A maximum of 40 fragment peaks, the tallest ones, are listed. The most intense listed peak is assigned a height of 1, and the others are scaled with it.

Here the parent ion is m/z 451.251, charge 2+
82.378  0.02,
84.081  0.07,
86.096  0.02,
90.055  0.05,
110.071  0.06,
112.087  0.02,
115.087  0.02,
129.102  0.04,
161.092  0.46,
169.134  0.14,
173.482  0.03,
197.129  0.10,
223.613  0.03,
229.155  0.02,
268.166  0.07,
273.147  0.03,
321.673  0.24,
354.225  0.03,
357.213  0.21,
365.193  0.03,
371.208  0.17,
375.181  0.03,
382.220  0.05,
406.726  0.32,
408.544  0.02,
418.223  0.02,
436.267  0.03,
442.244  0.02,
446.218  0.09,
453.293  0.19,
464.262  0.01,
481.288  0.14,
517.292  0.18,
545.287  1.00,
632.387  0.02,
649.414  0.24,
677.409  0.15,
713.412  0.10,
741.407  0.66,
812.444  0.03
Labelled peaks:
- y(1), 90.055
- y(2), 161.092
- y(4), 357.213
- b(3), 375.181
- b(4), 446.218
- b(4)++, 223.613
- b(5), 545.287
- b(5)++, 273.147
- b(6)++, 321.673
- b(7), 741.407
- b(7)++, 371.208
- b(8), 812.444
- b(8)++, 406.726
- b(4)-CH4SO, 382.220
- b(5)-CH4SO, 481.288
- b(7)-CH4SO, 677.409
- a(4), 418.223
- a(5), 517.292
- a(7), 713.412
- prec-H2O++, 442.244
- internal-VP-CO, 169.134
- internal-VP, 197.129
- internal-AVP, 268.166
- R-NH3 immonium, 112.087
Match: RM(ox)AAVPVAA, 0.99
Mods: oxidation on M2
Theoretical neutral mass: 900.4851 Da
Protein match: Cell cycle regulator of non-homologous end joining (CYREN, Q9BWK5)
Location: 36-44
Organism: Homo sapiens
Observed mass: 900.487 Da

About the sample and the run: Derived from Homo sapiens. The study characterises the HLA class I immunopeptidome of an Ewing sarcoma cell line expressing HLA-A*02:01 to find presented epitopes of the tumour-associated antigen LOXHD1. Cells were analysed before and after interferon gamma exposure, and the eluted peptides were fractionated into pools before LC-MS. Sample conditions: run type: fraction series; strain: SK-N-MC expressing HLA-A*02:01; material: cells; health: Ewing sarcoma; treatment: interferon gamma; dose: 100 IU/mL; time: 24 h; extract: HLA class I peptides (bb7.2 immunoprecipitation); fraction: 4. The analysis was done without digesting the sample with a protease. Mass spectrometer: Orbitrap Fusion. Fragmentation method: HCD.